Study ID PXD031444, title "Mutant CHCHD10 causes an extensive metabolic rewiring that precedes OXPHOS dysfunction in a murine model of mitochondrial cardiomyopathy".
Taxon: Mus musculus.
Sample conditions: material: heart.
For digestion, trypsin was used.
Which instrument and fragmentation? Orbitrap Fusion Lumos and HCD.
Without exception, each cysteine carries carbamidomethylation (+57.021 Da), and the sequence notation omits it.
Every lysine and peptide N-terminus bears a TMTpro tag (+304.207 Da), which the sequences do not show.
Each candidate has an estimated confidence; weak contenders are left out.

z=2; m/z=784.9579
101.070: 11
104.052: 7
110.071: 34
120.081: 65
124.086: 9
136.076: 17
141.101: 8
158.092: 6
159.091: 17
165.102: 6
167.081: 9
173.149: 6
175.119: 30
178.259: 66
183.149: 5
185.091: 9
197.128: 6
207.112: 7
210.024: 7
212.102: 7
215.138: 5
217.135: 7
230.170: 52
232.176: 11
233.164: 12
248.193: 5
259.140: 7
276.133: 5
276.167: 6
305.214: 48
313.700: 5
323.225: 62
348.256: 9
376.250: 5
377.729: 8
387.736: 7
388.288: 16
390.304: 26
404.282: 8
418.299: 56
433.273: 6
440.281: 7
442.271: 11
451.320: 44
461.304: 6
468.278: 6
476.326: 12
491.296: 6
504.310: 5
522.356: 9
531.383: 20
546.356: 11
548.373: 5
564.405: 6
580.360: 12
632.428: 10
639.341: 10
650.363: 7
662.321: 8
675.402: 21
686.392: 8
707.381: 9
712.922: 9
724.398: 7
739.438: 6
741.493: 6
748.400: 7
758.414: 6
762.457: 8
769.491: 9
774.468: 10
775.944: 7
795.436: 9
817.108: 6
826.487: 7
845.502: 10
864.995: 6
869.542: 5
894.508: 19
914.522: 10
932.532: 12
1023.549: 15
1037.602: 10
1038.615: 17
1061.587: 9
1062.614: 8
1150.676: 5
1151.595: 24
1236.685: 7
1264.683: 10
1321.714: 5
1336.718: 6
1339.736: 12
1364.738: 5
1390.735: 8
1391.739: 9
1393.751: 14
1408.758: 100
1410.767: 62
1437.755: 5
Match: LQEVASFITTR
ID confidence: good
Molecular formula: C64[13C]7H118N16[15N]2O21
Explained intensity: 30%
Source protein: Thiamine-triphosphatase (Thtpa, Q8JZL3)
Position in protein: 115-125
Taxon: Mus musculus
Fragment assignments: immonium Q at 101.070, immonium F at 120.081, y1-NH3+ at 158.092, y1+ at 175.119, y2-NH3+ at 259.140, y2+ at 276.167, cleaved tag at 305.214, a1+ at 390.304, b1+ at 418.299, b2+ at 546.356, b3+ at 675.402, y6-NH3+ at 707.381, y6+ at 724.398, b4+ at 774.468, precursor-H2O++ at 775.944, y7+ at 795.436, b5+ at 845.502, y8+ at 894.508, b6-H2O+ at 914.522, b6+ at 932.532, y9+ at 1023.549, b7-H2O+ at 1061.587, y10+ at 1151.595